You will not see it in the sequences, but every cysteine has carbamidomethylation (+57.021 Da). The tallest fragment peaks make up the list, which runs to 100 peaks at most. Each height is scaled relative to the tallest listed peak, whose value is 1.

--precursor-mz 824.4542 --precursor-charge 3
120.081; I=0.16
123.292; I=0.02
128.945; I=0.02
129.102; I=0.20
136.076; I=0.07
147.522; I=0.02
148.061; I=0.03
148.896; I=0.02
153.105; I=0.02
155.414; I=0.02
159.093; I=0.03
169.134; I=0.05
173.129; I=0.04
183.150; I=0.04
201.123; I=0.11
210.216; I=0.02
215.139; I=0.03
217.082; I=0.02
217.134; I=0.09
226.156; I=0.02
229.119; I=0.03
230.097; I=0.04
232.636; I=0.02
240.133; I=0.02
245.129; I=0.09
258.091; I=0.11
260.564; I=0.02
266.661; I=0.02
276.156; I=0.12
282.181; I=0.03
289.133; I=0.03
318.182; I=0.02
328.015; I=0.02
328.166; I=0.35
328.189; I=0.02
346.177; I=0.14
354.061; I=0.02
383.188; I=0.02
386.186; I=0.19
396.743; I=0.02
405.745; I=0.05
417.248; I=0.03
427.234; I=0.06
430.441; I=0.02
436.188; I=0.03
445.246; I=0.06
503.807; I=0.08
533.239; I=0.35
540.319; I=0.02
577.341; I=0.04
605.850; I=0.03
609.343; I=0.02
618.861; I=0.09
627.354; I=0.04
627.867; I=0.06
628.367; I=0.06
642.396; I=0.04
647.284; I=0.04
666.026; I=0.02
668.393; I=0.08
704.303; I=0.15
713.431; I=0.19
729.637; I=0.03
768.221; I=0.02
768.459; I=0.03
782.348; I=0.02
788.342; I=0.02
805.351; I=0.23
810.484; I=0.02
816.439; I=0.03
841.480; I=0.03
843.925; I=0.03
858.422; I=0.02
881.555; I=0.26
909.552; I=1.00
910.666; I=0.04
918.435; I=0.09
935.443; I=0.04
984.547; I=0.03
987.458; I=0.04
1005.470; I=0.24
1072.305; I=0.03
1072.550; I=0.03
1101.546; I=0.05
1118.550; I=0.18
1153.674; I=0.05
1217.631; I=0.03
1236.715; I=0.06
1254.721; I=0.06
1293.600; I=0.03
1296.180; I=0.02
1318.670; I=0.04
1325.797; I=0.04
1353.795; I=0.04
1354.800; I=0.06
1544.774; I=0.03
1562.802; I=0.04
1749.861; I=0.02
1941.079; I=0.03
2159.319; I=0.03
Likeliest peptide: LTRLASAPVPFTVLSLTGNPCKE
Confidence in the match: 0.90
Chemical formula: C110H183N29O33S
Theoretical neutral mass: 2470.3254 Da
Error: +6.2 ppm
Explained intensity: 77%
Measured neutral mass: 2470.341 Da
Residues whose order the peaks leave open: L1-T2, R3-S6
Fragment matches: immonium F at 120.081, y_1 at 148.061, internal TV-CO at 173.129, internal TV at 201.123, b_2 at 215.139, internal PF-CO at 217.134, internal PC-CO at 230.097, internal PF at 245.129, internal PC at 258.091, y_2 at 276.156, internal CK at 289.133, internal PFT-H2O at 328.166, internal PFT at 346.177, internal PCK at 386.186, b_8-H2O 2+ at 396.743, b_8 2+ at 405.745, y_3 at 436.188, internal VPFT at 445.246, b_10 2+ at 503.807, y_4 at 533.239, b_11 2+ at 577.341, b_12-H2O 2+ at 618.861, b_12 2+ at 627.867, b_12 2+ iso1 at 628.367, b_6 at 642.396, y_5 at 647.284, b_13-H2O 2+ at 668.393, y_6 at 704.303, b_7 at 713.431, b_15-H2O 2+ at 768.459, y_7 at 805.351, b_8 at 810.484, a_9 at 881.555, b_9 at 909.552, y_8 at 918.435, y_9-H2O at 987.458, y_9 at 1005.470, y_10 at 1118.550, b_11 at 1153.674, y_11 at 1217.631, b_12-H2O at 1236.715, b_12 at 1254.721, y_12 at 1318.670, a_13 at 1325.797, b_13 at 1353.795, b_13 iso1 at 1354.800, y_14-H2O at 1544.774, y_14 at 1562.802

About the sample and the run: Proteolysis: Asp-N. Acquired on Orbitrap Exploris 480 with HCD.